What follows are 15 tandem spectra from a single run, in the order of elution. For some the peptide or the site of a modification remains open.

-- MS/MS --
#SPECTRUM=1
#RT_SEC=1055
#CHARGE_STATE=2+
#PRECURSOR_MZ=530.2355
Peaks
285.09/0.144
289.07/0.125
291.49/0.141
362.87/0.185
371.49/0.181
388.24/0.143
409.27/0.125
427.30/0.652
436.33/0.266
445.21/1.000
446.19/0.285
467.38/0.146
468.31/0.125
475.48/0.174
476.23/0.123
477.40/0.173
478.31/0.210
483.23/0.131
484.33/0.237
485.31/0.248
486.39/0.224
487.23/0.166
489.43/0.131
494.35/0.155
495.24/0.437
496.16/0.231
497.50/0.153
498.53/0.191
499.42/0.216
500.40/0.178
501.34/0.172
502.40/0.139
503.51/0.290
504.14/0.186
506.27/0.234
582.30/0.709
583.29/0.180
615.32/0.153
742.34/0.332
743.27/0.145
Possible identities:
#1 STEC(cam)HGVNR | 99%
Bond coverage: 6 of 8
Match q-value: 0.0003
Source protein: Cytoskeleton-associated protein CAP5.5 (TCDM_05540, V5DES7)
Taxon: Trypanosoma cruzi
Ions assigned:
445.21	y4
582.30	y5
742.34	y6
446.19	y4 isotope
436.33	y7(2+)
583.29	y5 isotope
615.32	b5
743.27	y6 isotope
388.24	y3
289.07	y2

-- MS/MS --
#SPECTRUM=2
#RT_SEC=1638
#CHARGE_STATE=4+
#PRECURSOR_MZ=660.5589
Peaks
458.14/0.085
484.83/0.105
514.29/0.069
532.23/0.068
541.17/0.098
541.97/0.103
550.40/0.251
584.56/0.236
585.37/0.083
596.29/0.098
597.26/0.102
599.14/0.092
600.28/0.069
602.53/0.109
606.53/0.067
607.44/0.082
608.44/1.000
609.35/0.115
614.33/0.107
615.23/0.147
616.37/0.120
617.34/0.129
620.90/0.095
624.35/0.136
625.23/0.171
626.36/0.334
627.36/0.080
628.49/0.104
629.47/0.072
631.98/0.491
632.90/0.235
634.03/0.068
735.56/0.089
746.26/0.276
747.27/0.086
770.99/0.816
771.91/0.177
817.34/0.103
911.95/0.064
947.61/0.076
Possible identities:
#1 HVEVEGSGGHHGGASAAPNAASPQMQR | 90%
Bond coverage: 5 of 26
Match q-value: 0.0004
Source protein: MGT2 magnesium transporter (TCDM_10332, V5D3L0)
Taxon: Trypanosoma cruzi
Ions assigned:
608.44	b20(3+)
770.99	b17(2+)
631.98	b21(3+)
746.26	y6
550.40	y10(2+)
817.34	y7
620.90	b13(2+)
735.56	b16(2+)
747.27	y6 isotope
947.61	b21(2+)
514.29	b17(3+)
911.95	b20(2+)

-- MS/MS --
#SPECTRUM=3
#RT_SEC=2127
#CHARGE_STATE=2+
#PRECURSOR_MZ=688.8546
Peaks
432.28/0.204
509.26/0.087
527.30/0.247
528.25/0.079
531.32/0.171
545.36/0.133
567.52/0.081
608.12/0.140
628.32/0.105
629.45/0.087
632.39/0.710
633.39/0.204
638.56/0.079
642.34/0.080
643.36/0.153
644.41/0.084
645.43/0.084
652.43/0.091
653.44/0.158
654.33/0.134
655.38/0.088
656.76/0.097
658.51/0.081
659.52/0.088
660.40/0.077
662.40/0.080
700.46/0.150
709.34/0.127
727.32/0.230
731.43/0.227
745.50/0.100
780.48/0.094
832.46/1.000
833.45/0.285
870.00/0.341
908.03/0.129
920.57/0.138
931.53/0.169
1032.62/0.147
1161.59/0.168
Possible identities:
#1 SQETVTVTVQER | 99%
Bond coverage: 9 of 11
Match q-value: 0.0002
Source protein: DUF4139 domain-containing protein (TCDM_07058, V5BFE6)
Taxon: Trypanosoma cruzi
Ions assigned:
832.46	y7
632.39	y5
833.45	y7 isotope
527.30	b5-H2O
727.32	b7-H2O
731.43	y6
432.28	y3
633.39	y5 isotope
531.32	y4
931.53	y8
1161.59	y10
1032.62	y9
545.36	b5
628.32	b6-H2O
745.50	b7
645.43	y11(2+)

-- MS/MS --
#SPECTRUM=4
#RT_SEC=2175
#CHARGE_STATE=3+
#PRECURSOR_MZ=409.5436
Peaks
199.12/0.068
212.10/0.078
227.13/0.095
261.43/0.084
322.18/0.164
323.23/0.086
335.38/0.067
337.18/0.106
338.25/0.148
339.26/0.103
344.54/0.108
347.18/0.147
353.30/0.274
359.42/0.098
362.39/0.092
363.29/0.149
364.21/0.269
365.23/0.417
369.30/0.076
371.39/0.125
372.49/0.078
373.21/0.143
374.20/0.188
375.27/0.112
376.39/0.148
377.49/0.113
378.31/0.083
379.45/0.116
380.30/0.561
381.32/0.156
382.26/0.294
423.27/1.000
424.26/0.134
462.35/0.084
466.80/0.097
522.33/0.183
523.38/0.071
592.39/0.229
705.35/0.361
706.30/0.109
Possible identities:
#1 KEFGNEVTFR | 90%
Bond coverage: 4 of 9
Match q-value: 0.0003
Source protein: Cytochrome c oxidase subunit IV (TCDM_05015, V5BF65)
Taxon: Trypanosoma cruzi
Ions assigned:
423.27	y3
705.35	b6
353.30	b6(2+)
522.33	y4
322.18	y2
424.26	y3 isotope
706.30	b6 isotope
462.35	b4
212.10	y3(2+)
523.38	y4 isotope

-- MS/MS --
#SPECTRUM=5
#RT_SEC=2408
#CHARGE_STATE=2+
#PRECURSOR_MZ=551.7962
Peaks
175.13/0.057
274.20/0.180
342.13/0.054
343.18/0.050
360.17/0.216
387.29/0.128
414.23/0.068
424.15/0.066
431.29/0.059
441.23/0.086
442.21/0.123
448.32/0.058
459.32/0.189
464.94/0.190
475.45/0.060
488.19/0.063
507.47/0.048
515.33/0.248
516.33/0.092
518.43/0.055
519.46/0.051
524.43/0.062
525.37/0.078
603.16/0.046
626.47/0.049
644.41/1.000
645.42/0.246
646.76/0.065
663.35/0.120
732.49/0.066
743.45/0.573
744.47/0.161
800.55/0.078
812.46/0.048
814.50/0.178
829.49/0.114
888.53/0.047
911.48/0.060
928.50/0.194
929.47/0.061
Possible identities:
#1 SSNAVEQLVR | 99%
Bond coverage: 7 of 9
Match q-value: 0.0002
Source protein: Uncharacterized protein (TCDM_04668, V5BG30)
Taxon: Trypanosoma cruzi
Ions assigned:
644.41	y5
743.45	y6
515.33	y4
645.42	y5 isotope
360.17	b4
928.50	y8 or b9
464.94	y8(2+)
459.32	b5
274.20	y2
814.50	y7
744.47	y6 isotope
387.29	y3
442.21	b5-NH3
829.49	b8
516.33	y4 isotope
441.23	b5-H2O
431.29	a5
342.13	b4-H2O
626.47	y5-H2O
812.46	b8-NH3

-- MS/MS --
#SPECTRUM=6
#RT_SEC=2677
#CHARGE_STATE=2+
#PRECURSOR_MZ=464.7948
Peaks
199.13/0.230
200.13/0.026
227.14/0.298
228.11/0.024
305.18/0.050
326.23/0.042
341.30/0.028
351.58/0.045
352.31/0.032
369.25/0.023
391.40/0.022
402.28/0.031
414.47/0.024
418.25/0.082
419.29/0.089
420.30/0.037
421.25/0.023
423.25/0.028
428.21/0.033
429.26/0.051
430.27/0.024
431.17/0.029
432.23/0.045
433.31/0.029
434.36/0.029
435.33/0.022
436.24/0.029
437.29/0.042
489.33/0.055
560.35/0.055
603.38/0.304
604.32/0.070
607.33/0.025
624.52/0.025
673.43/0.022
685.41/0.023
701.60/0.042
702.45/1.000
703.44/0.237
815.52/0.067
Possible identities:
#1 LLVNALASK | 99%
Bond coverage: 6 of 8
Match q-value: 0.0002
Source protein: Glucosidase II subunit alpha (TCDM_09452, V5D5S5)
Taxon: Trypanosoma cruzi
Ions assigned:
702.45	y7
603.38	y6
227.14	b2
703.44	y7 isotope
199.13	a2
418.25	y4
604.32	y6 isotope
815.52	y8
489.33	y5
305.18	y3
326.23	b3
423.25	b4-NH3
624.52	b6
607.33	b6-NH3
685.41	y7-NH3

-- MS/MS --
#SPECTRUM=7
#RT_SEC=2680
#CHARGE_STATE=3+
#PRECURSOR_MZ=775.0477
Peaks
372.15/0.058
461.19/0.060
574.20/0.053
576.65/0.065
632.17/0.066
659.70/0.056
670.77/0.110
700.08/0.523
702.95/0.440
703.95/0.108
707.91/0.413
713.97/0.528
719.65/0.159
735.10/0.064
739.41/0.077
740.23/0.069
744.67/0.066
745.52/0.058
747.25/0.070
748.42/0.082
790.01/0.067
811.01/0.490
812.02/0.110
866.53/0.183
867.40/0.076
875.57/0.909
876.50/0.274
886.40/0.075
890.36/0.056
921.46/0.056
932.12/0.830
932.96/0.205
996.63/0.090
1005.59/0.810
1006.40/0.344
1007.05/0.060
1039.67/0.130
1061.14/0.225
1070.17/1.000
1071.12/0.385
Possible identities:
#1 AIEFLETDSGLKEEEKEEAR | 90%
Bond coverage: 9 of 19
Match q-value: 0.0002
Source protein: peptidylprolyl isomerase (TCDM_09867, V5AP12)
Taxon: Trypanosoma cruzi
Ions assigned:
1070.17	y18(2+)
875.57	y15(2+)
932.12	y16(2+)
1005.59	y17(2+)
713.97	y18(3+)
811.01	y14(2+)
702.95	y12(2+)
1061.14	y18-H2O(2+)
866.53	y15-H2O(2+)
1039.67	b18(2+)
670.77	y17(3+)
996.63	y17-H2O(2+)
632.17	y5
461.19	b4
890.36	y7

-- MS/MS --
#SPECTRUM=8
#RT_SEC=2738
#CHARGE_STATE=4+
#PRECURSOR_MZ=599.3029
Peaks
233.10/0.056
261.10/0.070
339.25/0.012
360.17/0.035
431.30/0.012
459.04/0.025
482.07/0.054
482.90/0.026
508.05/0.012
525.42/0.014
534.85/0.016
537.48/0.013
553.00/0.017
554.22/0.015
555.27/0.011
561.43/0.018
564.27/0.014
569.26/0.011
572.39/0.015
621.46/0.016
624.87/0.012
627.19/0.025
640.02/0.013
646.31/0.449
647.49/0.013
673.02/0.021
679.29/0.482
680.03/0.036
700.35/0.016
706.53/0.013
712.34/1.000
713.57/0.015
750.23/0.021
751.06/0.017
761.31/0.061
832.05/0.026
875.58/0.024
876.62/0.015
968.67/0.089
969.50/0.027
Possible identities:
#1 LFVVGESYGGHYAPATAHYINK | 99%
Bond coverage: 5 of 21
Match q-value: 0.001
Source protein: Carboxypeptidase (TCDM_09013, V5B6G6)
Taxon: Trypanosoma cruzi
Ions assigned:
712.34	y20(3+) or b20(3+)
679.29	y19(3+)
646.31	y18(3+) or b12-H2O(2+)
968.67	y18(2+)
761.31	y21(3+)
233.10	a2
360.17	b3
832.05	y15(2+)
875.58	y16(2+)

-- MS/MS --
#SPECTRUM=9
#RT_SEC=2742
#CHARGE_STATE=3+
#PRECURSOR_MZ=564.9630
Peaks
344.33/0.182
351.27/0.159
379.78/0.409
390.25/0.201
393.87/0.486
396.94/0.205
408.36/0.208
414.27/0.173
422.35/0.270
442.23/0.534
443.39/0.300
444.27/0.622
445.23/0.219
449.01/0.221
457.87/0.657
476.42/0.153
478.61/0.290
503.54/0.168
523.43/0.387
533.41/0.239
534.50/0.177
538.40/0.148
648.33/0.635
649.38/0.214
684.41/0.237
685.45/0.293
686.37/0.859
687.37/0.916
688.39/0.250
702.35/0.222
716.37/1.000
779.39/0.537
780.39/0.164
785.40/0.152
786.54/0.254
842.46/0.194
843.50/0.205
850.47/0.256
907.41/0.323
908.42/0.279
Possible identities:
#1 GYRVPNVGAMDSVVTK | 90%
Bond coverage: 7 of 15
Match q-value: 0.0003
Source protein: Succinate dehydrogenase flavoprotein subunit (TCDM_04262, V5BR79)
Taxon: Trypanosoma cruzi
Ions assigned:
687.37	b6
457.87	b9(2+)
648.33	y6
779.39	y7
393.87	b7(2+)
523.43	b10(2+)
907.41	y9
422.35	b8(2+)
850.47	y8
786.54	b7
688.39	b6 isotope
533.41	y5
649.38	y6 isotope
843.50	b8
390.25	y7(2+)
344.33	b6(2+)
780.39	y7 isotope
476.42	b4

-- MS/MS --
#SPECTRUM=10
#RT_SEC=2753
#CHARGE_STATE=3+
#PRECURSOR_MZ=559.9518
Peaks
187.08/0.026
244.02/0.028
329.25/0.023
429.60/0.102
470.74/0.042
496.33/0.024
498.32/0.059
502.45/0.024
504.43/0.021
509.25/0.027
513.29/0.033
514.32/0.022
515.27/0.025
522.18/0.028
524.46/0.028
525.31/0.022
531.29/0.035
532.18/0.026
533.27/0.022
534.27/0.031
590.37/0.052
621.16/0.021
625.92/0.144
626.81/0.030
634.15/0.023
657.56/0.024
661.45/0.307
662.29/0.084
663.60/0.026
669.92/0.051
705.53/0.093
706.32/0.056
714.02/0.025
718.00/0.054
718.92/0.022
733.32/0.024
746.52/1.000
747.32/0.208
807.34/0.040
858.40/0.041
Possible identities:
#1 SVGLAAMDM(ox)VNEIRR | 60%
#2 SVGLAAM(ox)DMVNEIRR | 30%
Source protein: H(+)-exporting diphosphatase (TCDM_04844, V5BFF6)
Taxon: Trypanosoma cruzi
Ions assigned for the first candidate:
746.52	y13(2+)
661.45	y11(2+)
625.92	y10(2+)
718.00	y12(2+)
590.37	y9(2+)
244.02	b3
187.08	b2
496.33	b10(2+)

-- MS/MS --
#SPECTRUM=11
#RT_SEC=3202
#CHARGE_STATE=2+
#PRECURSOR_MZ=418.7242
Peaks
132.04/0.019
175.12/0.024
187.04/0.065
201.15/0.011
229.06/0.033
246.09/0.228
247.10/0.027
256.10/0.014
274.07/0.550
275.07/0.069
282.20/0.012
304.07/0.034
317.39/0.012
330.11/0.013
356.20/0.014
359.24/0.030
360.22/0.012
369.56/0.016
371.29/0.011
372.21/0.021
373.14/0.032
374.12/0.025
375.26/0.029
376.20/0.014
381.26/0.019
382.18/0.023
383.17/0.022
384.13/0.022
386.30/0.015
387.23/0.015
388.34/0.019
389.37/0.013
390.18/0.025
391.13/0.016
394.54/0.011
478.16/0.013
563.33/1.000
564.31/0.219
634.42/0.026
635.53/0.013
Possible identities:
#1 SWFGLAR | 99%
Bond coverage: 4 of 6
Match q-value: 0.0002
Source protein: NAD(P)-dependent steroid dehydrogenase protein (TCDM_09280, V5BEU6)
Taxon: Trypanosoma cruzi
Ions assigned:
563.33	y5
274.07	b2
246.09	a2 or y2
564.31	y5 isotope
229.06	y2-NH3
359.24	y3
375.26	y6(2+)
634.42	a6
175.12	y1

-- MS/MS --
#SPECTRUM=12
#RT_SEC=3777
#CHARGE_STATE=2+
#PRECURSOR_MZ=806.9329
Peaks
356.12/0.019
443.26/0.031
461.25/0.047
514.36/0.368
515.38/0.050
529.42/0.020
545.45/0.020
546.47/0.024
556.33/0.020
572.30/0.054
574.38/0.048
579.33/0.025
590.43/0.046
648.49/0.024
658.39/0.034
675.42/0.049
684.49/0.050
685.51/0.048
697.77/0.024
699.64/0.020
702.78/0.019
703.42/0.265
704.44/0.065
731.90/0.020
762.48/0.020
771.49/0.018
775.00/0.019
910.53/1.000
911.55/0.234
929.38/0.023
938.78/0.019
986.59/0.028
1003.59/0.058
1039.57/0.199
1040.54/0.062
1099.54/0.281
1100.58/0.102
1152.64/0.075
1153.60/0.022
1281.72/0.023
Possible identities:
#1 AFLELEPEGIPIER | 99%
Bond coverage: 6 of 13
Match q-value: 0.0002
Source protein: Calpain catalytic domain-containing protein (TCDM_09596, V5B9J9)
Taxon: Trypanosoma cruzi
Ions assigned:
910.53	y8
514.36	y4
1099.54	b10
703.42	b6
911.55	y8 isotope
1039.57	y9
1100.58	b10 isotope
1152.64	y10
704.44	b6 isotope
1040.54	y9 isotope
515.38	y4 isotope
684.49	y6
675.42	a6
574.38	b5
461.25	b4
443.26	b4-H2O
986.59	b9
546.47	a5
929.38	b8
1153.60	y10 isotope
556.33	b5-H2O

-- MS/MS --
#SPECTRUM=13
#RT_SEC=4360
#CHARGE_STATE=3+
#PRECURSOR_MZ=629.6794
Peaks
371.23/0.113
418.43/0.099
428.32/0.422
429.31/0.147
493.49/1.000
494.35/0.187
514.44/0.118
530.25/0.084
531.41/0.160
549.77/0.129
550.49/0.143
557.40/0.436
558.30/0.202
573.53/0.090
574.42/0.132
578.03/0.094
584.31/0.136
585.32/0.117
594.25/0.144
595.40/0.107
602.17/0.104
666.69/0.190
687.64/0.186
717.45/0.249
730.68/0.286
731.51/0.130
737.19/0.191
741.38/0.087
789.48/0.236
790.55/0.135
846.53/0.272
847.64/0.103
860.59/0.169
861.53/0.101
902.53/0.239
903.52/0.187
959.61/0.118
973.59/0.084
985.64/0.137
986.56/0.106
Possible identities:
#1 VMAIVQFLPM(ox)ALEGPVR | 99%
Bond coverage: 7 of 16
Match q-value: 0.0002
Source protein: Gim5A protein (TCDM_00118, V5BTC6)
Taxon: Trypanosoma cruzi
Ions assigned:
493.49	y9(2+)
557.40	y5
428.32	y4
730.68	b13(2+)
902.53	b8
789.48	b7
558.30	y5 isotope
737.19	y13(2+)
687.64	y12(2+)
429.31	y4 isotope
985.64	y9
790.55	b7 isotope
549.77	y10(2+)
514.44	b5
371.23	y3 or y7(2+)
986.56	y9 isotope
741.38	y7

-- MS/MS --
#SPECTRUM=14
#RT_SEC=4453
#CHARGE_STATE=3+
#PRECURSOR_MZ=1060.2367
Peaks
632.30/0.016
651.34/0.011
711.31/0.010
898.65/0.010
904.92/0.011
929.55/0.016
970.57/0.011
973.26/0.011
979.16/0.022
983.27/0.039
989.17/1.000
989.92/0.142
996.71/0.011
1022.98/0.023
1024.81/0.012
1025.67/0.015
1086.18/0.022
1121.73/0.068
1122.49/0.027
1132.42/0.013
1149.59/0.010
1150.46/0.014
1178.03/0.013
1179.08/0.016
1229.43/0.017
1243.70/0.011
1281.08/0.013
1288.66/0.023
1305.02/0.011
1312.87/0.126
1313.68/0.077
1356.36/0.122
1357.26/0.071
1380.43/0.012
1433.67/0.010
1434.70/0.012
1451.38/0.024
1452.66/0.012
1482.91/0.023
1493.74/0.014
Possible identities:
#1 LTPGVSPATIATIVNEAALAAAVQGDDKVTER | 90%
Bond coverage: 6 of 31
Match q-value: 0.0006
Source protein: AAA+ ATPase domain-containing protein (TCDM_09872, V5B4C8)
Taxon: Trypanosoma cruzi
Ions assigned:
989.17	y30(3+)
1312.87	y26(2+)
1356.36	y27(2+)
1288.66	y12
1482.91	y30(2+)
979.16	y19(2+)
1086.18	y21(2+)

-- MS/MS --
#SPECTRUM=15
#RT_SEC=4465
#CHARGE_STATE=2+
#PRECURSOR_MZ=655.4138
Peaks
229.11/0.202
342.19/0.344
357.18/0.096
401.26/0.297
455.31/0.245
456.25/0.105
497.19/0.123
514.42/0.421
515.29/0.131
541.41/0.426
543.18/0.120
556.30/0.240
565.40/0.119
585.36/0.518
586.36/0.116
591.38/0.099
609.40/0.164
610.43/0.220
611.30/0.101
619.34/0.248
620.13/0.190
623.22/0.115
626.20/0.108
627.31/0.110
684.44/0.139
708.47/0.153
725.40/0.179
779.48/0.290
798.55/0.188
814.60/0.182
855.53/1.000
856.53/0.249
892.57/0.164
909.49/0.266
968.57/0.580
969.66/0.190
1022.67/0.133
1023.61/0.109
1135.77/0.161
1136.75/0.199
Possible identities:
#1 DLILGNVAILIR | 99%
Bond coverage: 10 of 11
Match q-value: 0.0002
Source protein: CAAX prenyl protease (TCDM_01645, V5DQF4)
Taxon: Trypanosoma cruzi
Ions assigned:
855.53	y8
968.57	y9
585.36	y5
541.41	y10(2+)
514.42	y4
342.19	b3
401.26	y3
779.48	b8-NH3
909.49	b9
856.53	y8 isotope
455.31	b4
229.11	b2
969.66	y9 isotope
798.55	y7
725.40	b7
609.40	b6-NH3
892.57	b9-NH3
1135.77	b11
708.47	b7-NH3
684.44	y6
1022.67	b10
515.29	y4 isotope
586.36	y5 isotope
1023.61	b10 isotope
626.20	b6

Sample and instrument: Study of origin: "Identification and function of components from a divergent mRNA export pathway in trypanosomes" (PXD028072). Material from Trypanosoma cruzi Dm28c was analysed. Recorded for this sample: strain: Dm28c; genotype: wild type. The enzyme used for digestion was trypsin. For these measurements the instrument was LTQ Orbitrap XL ETD. Fragment m/z values are accurate only to about 0.5.